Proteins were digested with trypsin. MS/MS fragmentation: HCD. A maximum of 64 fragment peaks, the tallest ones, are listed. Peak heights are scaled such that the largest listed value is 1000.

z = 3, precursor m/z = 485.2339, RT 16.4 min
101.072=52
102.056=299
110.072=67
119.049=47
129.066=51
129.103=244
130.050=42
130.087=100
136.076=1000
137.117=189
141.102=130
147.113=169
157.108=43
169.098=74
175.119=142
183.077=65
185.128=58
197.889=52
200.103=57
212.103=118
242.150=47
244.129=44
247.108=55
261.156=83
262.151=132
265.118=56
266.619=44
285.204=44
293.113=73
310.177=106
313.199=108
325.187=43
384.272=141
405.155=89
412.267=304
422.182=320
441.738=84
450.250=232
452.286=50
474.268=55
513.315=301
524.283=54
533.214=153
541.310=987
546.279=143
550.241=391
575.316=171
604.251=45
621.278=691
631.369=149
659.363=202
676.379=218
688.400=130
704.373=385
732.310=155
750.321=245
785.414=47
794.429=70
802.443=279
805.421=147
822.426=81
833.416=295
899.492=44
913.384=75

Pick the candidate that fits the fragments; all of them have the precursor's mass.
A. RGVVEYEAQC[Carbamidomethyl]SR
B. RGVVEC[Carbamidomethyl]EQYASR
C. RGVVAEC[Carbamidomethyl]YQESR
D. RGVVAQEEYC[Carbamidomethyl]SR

Option A. The b and y ion matches total 12 for A, 6 for B, 4 for C and 5 for D.

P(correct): 99%
Annotation:
175.119: y(1)
262.151: y(2)
422.182: y(3)
550.241: y(4)
621.278: y(5)
750.321: y(6)
913.384: y(7)
313.199: b(3)
412.267: b(4)
541.310: b(5)
704.373: b(6)
833.416: b(7)
157.108: y(1)-H2O
405.155: y(3)-NH3
533.214: y(4)-NH3
266.619: y(4)-H2O^2
604.251: y(5)-NH3
732.310: y(6)-H2O
524.283: b(5)-NH3
285.204: a(3)
384.272: a(4)
513.315: a(5)
676.379: a(6)
805.421: a(7)
200.103: AQ internal
265.118: EY-CO internal
293.113: EY internal
101.072: Q immonium
102.056: E immonium
136.076: Y immonium